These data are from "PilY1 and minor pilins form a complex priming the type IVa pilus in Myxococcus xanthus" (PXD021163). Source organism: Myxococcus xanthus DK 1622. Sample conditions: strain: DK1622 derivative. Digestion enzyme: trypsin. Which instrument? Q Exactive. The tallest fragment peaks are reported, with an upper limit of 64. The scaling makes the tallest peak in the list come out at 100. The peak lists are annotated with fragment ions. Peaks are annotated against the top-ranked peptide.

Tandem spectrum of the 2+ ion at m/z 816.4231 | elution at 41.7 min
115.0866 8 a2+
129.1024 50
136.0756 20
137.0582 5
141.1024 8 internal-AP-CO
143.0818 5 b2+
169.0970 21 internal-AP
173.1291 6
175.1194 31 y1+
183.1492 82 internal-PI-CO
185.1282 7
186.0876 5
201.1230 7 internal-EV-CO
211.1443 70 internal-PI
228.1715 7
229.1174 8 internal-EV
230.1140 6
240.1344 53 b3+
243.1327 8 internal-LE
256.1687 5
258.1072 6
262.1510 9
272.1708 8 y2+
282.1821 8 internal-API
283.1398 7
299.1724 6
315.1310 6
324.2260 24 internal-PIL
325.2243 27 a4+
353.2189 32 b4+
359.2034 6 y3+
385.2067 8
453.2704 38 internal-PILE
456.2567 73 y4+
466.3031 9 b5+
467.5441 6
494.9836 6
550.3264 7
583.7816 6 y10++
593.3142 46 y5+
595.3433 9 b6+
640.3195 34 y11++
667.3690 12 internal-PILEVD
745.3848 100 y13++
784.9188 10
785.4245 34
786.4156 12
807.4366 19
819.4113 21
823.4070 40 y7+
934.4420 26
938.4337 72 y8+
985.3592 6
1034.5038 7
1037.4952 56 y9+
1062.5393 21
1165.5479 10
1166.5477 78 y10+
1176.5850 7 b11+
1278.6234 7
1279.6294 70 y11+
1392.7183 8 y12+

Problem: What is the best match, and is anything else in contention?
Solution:
- AAPILEVDTEHPSPR [0.99]

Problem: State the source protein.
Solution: Sua5/YciO/YrdC/YwlC family protein (MXAN_3846, Q1D5P5), residues 2 to 16.

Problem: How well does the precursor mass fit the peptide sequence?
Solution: Compared with the calculated m/z (816.4230), the error amounts to +0.1 ppm.

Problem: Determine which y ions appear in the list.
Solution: y1, y2, y3, y4, y5, y7, y8, y9, y10, y11, y12 and y13.

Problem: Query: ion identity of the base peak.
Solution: m/z 745.3848 is assigned as y13++, that is, the last 13 residues (PILEVDTEHPSPR), charge 2+.